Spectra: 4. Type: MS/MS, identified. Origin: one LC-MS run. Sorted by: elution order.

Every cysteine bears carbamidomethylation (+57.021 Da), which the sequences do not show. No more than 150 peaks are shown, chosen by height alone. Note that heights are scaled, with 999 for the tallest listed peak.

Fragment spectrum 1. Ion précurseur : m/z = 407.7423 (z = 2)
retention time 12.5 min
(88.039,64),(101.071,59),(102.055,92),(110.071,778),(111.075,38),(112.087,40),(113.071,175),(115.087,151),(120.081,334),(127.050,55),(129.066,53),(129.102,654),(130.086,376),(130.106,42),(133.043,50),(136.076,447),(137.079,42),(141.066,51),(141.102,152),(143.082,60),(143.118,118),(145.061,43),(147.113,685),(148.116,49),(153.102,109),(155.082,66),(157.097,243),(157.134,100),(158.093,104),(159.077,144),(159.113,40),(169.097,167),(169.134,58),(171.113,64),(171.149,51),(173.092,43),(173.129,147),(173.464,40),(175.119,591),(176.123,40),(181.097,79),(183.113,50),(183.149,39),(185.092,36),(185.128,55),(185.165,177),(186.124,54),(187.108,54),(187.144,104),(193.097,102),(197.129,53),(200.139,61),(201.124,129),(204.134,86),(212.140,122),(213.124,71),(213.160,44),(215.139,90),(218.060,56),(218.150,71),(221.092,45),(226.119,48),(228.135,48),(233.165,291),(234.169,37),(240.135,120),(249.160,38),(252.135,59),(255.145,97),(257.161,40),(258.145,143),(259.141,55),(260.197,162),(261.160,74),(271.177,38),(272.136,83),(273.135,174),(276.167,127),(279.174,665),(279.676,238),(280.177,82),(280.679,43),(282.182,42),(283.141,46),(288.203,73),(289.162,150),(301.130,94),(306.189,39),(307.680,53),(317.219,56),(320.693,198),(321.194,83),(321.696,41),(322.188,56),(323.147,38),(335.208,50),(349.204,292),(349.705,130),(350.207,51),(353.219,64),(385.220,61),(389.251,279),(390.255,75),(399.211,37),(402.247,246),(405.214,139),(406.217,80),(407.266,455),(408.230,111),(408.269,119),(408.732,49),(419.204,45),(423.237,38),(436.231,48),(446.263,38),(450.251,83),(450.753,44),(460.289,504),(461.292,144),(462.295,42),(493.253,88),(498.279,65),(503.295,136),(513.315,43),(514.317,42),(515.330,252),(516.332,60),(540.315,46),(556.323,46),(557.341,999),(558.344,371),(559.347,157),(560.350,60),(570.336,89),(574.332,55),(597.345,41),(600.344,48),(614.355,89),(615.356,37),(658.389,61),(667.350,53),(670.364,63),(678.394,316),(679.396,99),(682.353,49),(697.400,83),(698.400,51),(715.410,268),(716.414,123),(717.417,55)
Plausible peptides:
1) VGTPAITR [0.98]
Peak labels:
112.09 → immonium R-NH3
129.10 → a(2)
130.11 → a(2) M+1
157.10 → b(2)
158.09 → y(1)-NH3
175.12 → y(1)
176.12 → y(1) M+1
240.14 → b(3)-H2O
258.15 → b(3)
259.14 → y(2)-NH3
276.17 → y(2)
279.17 → y(5)++
279.68 → y(5)++ M+1
280.18 → y(5)++ M+2
280.68 → y(5)++ M+3
282.18 → internal-PAI
320.69 → y(6)-H2O++
321.19 → y(6)-H2O++ M+1
321.70 → y(6)-H2O++ M+2
349.20 → y(7)-H2O++
349.71 → y(7)-H2O++ M+1
350.21 → y(7)-H2O++ M+2
389.25 → y(3)
390.26 → y(3) M+1
460.29 → y(4)
461.29 → y(4) M+1
462.30 → y(4) M+2
540.32 → y(5)-NH3
557.34 → y(5)
558.34 → y(5) M+1
559.35 → y(5) M+2
560.35 → y(5) M+3
658.39 → y(6)
697.40 → y(7)-H2O
698.40 → y(7)-H2O M+1
715.41 → y(7)
716.41 → y(7) M+1
717.42 → y(7) M+2

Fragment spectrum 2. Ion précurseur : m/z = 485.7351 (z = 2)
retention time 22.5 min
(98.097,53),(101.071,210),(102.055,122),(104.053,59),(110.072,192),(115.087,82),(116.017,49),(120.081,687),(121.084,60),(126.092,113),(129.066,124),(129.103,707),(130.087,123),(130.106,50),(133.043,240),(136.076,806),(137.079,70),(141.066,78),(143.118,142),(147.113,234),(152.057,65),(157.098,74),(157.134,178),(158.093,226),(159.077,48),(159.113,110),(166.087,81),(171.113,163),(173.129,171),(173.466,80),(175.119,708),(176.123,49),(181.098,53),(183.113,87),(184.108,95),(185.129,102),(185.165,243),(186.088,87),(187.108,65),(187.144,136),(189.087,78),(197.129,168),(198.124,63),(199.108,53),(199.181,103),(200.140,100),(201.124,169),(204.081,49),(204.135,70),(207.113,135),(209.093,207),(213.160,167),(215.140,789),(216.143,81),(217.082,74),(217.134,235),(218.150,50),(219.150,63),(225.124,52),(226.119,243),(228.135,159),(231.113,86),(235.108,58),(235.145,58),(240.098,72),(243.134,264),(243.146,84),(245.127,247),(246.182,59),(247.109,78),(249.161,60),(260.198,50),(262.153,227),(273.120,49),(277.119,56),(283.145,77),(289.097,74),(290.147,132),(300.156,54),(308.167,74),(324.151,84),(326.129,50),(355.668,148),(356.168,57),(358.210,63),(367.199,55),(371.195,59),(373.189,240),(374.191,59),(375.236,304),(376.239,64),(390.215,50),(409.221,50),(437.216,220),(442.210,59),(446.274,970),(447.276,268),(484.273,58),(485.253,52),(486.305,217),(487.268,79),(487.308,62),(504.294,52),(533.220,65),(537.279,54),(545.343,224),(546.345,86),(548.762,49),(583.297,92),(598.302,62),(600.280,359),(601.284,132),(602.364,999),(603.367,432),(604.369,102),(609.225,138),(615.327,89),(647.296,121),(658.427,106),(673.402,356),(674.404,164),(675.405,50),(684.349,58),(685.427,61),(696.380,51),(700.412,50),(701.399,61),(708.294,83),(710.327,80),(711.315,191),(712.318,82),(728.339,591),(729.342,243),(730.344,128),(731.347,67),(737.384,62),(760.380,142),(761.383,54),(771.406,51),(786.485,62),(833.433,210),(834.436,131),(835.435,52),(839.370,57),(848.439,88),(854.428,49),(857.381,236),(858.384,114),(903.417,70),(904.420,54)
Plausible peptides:
1) LEQYFDR [0.95]
Peak labels:
101.07 → immonium Q
102.06 → immonium E
120.08 → immonium F
121.08 → immonium F M+1
136.08 → immonium Y
137.08 → immonium Y M+1
158.09 → y(1)-NH3
175.12 → y(1)
176.12 → y(1) M+1
215.14 → a(2)
216.14 → a(2) M+1
225.12 → b(2)-H2O
243.13 → b(2)
273.12 → y(2)-NH3
290.15 → y(2)
355.67 → y(5)-H2O++
356.17 → y(5)-H2O++ M+1
371.20 → b(3)
437.22 → y(3)
600.28 → y(4)
601.28 → y(4) M+1
710.33 → y(5)-H2O
711.32 → y(5)-NH3
712.32 → y(5)-NH3 M+1
728.34 → y(5)
729.34 → y(5) M+1
730.34 → y(5) M+2
731.35 → y(5) M+3
839.37 → y(6)-H2O
857.38 → y(6)
858.38 → y(6) M+1

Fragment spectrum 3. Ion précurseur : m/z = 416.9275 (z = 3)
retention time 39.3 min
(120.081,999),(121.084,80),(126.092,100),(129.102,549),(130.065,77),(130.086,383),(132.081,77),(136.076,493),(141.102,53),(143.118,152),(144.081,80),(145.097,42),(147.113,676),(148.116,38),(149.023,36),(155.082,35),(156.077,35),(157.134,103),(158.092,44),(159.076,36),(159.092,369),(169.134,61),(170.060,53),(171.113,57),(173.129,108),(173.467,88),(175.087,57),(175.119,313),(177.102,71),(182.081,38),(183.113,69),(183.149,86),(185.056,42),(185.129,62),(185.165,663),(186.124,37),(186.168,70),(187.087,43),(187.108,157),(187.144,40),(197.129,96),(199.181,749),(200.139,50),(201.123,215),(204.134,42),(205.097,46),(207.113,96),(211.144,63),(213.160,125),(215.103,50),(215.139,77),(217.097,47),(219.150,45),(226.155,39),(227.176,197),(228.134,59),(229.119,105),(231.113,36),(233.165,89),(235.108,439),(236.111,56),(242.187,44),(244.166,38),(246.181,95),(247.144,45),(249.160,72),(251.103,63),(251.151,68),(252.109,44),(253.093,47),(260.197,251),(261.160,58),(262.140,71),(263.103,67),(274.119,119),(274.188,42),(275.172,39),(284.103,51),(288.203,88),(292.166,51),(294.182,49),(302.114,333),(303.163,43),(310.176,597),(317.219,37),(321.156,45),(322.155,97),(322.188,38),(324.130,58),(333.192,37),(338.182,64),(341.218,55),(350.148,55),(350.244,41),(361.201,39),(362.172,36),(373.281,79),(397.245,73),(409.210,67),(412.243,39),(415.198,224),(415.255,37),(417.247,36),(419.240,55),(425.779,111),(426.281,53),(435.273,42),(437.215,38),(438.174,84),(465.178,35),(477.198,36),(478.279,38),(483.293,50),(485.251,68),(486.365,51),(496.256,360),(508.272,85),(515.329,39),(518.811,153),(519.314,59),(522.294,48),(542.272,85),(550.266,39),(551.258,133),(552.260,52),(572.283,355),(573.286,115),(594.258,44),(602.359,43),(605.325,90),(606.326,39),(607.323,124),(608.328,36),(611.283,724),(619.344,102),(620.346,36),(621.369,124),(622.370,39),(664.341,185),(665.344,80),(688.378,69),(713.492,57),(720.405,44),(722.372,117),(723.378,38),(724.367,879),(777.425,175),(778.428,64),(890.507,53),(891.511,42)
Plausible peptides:
1) VIADHNLLLIK [0.98]
Peak labels:
129.10 → y(1)-H2O
130.09 → y(1)-NH3
147.11 → y(1)
148.12 → y(1) M+1
185.17 → a(2)
186.17 → a(2) M+1
187.14 → y(3)++
213.16 → b(2)
242.19 → y(2)-H2O
260.20 → y(2)
373.28 → y(3)
425.78 → y(7)++
426.28 → y(7)++ M+1
483.29 → y(8)++
486.37 → y(4)
518.81 → y(9)++
519.31 → y(9)++ M+1
713.49 → y(6)

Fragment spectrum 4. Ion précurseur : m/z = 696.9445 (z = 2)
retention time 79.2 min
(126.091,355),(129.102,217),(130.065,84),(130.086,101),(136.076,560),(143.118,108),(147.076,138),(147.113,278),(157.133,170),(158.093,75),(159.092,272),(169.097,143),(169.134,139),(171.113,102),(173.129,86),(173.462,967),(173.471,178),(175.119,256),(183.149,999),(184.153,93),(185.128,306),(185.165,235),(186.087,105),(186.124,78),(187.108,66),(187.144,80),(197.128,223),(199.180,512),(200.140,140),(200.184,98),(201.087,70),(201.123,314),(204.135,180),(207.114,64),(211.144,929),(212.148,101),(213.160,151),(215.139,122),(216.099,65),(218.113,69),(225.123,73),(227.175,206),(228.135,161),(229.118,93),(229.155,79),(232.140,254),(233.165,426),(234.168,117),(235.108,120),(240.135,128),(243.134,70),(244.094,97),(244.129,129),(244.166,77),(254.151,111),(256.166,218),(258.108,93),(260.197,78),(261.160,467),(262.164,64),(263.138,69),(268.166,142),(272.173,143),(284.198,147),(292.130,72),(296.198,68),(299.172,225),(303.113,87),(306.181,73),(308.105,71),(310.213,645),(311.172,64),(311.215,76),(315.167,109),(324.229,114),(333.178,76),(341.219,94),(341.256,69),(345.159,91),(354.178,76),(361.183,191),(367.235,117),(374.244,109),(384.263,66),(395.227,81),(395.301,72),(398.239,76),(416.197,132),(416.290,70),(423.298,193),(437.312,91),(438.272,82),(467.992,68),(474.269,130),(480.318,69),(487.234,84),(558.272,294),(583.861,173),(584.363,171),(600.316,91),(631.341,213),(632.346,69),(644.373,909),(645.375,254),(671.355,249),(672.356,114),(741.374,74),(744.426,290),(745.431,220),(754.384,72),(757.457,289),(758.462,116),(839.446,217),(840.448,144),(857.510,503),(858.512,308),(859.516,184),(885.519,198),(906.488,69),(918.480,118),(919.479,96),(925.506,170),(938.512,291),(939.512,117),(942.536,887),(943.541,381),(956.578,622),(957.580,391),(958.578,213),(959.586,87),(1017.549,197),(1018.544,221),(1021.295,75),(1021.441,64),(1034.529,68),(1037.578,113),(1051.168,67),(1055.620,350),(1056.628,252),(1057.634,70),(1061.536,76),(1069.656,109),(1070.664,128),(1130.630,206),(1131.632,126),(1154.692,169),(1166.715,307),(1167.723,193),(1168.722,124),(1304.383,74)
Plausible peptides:
1) LIPLVILNALEGK [0.99]
Peak labels:
129.10 → y(1)-H2O
130.09 → y(1)-NH3
147.11 → y(1)
186.12 → y(2)-H2O
187.11 → y(2)-NH3
199.18 → a(2)
200.18 → a(2) M+1
204.14 → y(2)
227.18 → b(2)
315.17 → y(3)-H2O
324.23 → b(3)
333.18 → y(3)
437.31 → b(4)
583.86 → y(11)++
584.36 → y(11)++ M+1
631.34 → y(6)
632.35 → y(6) M+1
744.43 → y(7)
745.43 → y(7) M+1
857.51 → y(8)
858.51 → y(8) M+1
859.52 → y(8) M+2
956.58 → y(9)
957.58 → y(9) M+1
958.58 → y(9) M+2
959.59 → y(9) M+3
1069.66 → y(10)
1070.66 → y(10) M+1
1166.72 → y(11)
1167.72 → y(11) M+1
1168.72 → y(11) M+2

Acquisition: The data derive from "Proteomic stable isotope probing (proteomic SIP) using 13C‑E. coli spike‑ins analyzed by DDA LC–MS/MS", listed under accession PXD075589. Sample details: organism: mouse gut microbiome with Escherichia coli spike-in; material: feces peptides spiked with E. coli peptides; treatment: 13C-labeled E. coli peptide spike-in; dose: 2 atom% 13C. Digest: trypsin. Tandem mass spectra were obtained on Orbitrap Fusion by means of HCD fragmentation.